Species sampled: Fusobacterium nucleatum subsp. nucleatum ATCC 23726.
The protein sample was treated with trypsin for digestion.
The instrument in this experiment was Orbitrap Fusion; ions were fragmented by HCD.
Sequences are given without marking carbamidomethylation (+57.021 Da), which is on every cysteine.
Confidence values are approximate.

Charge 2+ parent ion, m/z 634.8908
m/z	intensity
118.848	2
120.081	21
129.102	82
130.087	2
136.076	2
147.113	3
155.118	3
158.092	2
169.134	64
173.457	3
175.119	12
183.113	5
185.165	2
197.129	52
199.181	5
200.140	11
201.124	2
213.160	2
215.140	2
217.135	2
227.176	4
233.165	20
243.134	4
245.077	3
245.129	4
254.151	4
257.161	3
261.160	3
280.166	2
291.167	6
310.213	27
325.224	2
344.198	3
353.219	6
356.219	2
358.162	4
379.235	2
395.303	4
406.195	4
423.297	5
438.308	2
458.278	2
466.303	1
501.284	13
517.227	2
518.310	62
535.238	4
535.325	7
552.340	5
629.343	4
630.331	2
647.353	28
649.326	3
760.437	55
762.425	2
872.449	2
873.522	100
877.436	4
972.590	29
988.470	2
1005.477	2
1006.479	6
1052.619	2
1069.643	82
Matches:
- AKPVLLEPFVR (0.99)
Chemical formula: C61H101N15O14
Calculated mass: 1267.7652 Da
Precursor error: +1.4 ppm
Matched intensity: 78%
Backbone bonds with an ion: 7 of 10
Precursor neutral mass: 1267.767 Da
Peak annotations: 120.081 [immonium F]; 158.092 [y1-NH3]; 169.134 [int. PV-CO]; 175.119 [y1]; 183.113 [b2-NH3]; 185.165 [int. VL-CO]; 197.129 [int. PV]; 199.181 [int. LL-CO]; 200.140 [b2]; 213.160 [int. VL]; 215.140 [int. LE-CO]; 217.135 [int. PF-CO]; 227.176 [int. LL]; 243.134 [int. LE]; 245.129 [int. PF]; 257.161 [y2-NH3]; 280.166 [b3-NH3]; 310.213 [int. PVL]; 325.224 [int. KPV]; 344.198 [int. PFV]; 356.219 [int. LLE]; 379.235 [b4-NH3]; 423.297 [int. PVLL]; 438.308 [int. KPVL]; 501.284 [y4-NH3]; 518.310 [y4]; 535.325 [y9++]; 552.340 [int. PVLLE]; 629.343 [y5-H2O]; 630.331 [y5-NH3]; 647.353 [y5]; 760.437 [y6]; 873.522 [y7]; 972.590 [y8]; 1052.619 [y9-NH3]; 1069.643 [y9]
Likely co-fragmented peptide: FIEDILEDGSK, charge 2, m/z 633.32; its peaks: 147.113 [y1]; 261.160 [b2]; 291.167 [y3]; 406.195 [y4]; 535.238 [y5]; 1005.477 [y9]